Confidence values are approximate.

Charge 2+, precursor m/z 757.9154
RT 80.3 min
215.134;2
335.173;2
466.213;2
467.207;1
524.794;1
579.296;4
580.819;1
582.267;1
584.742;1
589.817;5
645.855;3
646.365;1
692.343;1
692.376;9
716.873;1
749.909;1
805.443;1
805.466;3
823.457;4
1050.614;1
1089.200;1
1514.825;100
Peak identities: y3 (335.173); y4 (466.213); y9++ (524.794); y5 (579.296); b5 (582.267); y11++ (645.855); y6 (692.376); b7-H2O (805.443); y7 (805.466); b7 (823.457); precursor (1514.825)
Rank 1: [-17.0265]-QLLEDKILLMGMK, probability 99%
Modifications: cyclisation to pyroglutamate on the N-terminus
Elemental formula: C68H119N15O19S2
Calculated monoisotopic mass: 1513.8248 Da
Error: -5.6 ppm
Share of listed intensity explained: 88%
Bonds covered: 8 of 12
Order not shown by the fragments: Q1-L2, L3-E4, G11-K13

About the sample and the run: Proteins were subjected to digestion with trypsin.